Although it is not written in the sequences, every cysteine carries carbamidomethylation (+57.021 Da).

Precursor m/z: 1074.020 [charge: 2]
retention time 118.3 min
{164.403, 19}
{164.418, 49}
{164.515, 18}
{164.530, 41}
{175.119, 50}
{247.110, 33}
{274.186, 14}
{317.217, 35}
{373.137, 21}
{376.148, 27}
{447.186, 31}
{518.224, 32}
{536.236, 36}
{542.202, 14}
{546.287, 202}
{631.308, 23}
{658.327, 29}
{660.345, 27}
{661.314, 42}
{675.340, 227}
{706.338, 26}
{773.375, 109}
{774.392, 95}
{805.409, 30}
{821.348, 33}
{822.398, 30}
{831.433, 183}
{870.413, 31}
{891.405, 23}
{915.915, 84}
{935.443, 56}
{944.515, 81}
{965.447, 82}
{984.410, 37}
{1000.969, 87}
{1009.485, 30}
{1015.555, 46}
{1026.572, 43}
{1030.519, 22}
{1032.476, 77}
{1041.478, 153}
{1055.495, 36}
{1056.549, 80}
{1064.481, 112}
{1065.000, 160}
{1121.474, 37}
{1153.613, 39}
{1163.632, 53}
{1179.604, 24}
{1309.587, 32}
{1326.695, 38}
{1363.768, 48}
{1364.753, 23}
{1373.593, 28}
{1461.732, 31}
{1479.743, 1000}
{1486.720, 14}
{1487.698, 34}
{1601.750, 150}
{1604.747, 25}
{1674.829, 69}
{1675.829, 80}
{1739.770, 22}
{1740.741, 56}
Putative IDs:
#1 GGFIERPVAVHYCN(deam)GGDVAK (confidence 0.99)
PTMs: deamidation on N14
Elemental formula: C94H143N27O29S
Intensity explained: 23%
Cleavages seen: 10 of 19
Measured neutral mass: 2146.025 Da
Order taken from the database: G1-E5, P7-V10, G15-D17
Explained peaks:
317.217 y3
546.287 y6
660.345 b6
661.314 y7
821.348 y8
822.398 y15 2+
915.915 b17 2+
965.447 b18 2+
984.410 y9
1000.969 b19 2+
1026.572 b10
1121.474 y10
1163.632 b11
1326.695 b12
1486.720 b13
1487.698 y14
1601.750 b14

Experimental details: Cleavage enzyme: trypsin. Fragmentation by HCD; spectra measured on Q Exactive.